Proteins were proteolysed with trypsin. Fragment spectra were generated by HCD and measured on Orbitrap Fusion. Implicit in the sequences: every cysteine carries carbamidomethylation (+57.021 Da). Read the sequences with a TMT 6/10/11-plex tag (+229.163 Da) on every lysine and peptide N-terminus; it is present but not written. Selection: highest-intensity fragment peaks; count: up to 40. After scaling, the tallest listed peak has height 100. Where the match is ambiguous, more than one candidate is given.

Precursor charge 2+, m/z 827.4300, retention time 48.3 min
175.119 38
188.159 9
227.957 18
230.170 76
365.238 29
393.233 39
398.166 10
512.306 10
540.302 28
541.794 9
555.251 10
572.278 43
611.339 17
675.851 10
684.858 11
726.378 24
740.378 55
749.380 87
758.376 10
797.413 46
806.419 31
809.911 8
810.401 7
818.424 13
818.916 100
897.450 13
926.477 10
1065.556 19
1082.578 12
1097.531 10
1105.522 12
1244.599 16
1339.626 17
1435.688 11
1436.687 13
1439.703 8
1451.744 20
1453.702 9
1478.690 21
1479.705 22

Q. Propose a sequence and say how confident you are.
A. YFAESVRPGNER, 99%

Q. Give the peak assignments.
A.
prec-NH3++: 818.916
intact tag: 230.170
b4: 740.378
y5: 572.278
b1: 393.233
y1: 175.119
a1: 365.238
b2: 540.302
b7-NH3: 1065.556
b3: 611.339
y11-NH3: 1244.599
y8-NH3: 897.450
prec-H2O++: 818.424
b7: 1082.578
y5-NH3: 555.251
b10++: 675.851
a2: 512.306
int PGNE: 398.166
b6: 926.477
y10-NH3: 1097.531
b7++: 541.794

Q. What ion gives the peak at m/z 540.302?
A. The annotation at m/z 540.302 is b2, which stands for the first 2 residues (YF), charge 1+.

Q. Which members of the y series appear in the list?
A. y1 and y5.

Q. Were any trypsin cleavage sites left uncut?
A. The peptide contains none.

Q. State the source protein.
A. Vitellogenin-1 (Yp1, P02843), residues 352 to 363 (other genes whose proteins hold it: 2).